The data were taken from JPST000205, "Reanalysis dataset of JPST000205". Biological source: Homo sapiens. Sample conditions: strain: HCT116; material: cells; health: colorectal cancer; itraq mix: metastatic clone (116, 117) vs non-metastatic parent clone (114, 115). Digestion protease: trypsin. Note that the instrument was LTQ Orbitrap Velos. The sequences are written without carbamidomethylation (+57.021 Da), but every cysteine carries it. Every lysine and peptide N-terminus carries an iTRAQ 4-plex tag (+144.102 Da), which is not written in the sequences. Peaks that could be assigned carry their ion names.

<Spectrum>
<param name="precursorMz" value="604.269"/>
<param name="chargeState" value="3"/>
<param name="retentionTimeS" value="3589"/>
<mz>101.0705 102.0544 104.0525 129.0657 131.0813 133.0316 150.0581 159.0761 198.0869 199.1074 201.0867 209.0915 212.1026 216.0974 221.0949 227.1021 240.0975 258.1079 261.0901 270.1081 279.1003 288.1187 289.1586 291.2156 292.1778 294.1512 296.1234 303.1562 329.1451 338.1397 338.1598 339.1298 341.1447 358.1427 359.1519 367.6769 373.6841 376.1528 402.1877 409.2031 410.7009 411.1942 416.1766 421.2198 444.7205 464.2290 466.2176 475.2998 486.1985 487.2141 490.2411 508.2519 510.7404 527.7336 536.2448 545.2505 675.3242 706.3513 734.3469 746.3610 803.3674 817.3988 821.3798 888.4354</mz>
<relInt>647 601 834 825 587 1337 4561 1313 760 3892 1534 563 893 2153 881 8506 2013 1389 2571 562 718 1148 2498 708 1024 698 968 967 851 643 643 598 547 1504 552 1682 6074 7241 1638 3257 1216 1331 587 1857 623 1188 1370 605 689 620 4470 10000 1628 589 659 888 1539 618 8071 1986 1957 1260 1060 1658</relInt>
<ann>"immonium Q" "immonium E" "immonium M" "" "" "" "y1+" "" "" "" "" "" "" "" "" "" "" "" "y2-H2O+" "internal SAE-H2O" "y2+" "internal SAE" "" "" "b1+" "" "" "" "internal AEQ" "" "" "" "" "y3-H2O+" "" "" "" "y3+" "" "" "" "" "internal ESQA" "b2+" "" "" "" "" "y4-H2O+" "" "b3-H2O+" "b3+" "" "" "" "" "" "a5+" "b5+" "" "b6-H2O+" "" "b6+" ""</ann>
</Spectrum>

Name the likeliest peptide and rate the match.
  FESPESQASAEQPEM: 0.99